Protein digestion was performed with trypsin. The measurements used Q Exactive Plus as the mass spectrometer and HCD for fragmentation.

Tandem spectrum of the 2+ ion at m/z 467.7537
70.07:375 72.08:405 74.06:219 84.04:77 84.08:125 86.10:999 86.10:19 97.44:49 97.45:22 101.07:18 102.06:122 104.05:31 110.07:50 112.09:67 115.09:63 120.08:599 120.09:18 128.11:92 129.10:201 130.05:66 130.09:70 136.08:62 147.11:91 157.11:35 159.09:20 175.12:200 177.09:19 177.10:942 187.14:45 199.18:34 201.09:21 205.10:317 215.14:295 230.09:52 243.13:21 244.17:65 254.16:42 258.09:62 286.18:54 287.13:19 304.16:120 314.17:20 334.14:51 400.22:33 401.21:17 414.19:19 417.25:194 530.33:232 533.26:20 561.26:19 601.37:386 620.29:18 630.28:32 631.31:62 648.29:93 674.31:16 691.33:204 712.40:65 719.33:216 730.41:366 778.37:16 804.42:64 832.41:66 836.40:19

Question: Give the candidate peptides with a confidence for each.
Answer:
1. GFEALIER (confidence 99%)

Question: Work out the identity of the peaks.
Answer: immonium E-H2O (84.04), immonium L/I (86.10), immonium E (102.06), immonium R-NH3 (112.09), immonium F (120.08), y(1)-H2O (157.11), y(1) (175.12), a(2) (177.10), int. EA (201.09), b(2) (205.10), int. IE-CO (215.14), int. IE (243.13), y(2)-NH3 (287.13), y(2) (304.16), int. EAL (314.17), b(3) (334.14), y(3)-NH3 (400.22), y(3) (417.25), y(4) (530.33), y(5) (601.37), y(6)-H2O (712.40), y(6) (730.41)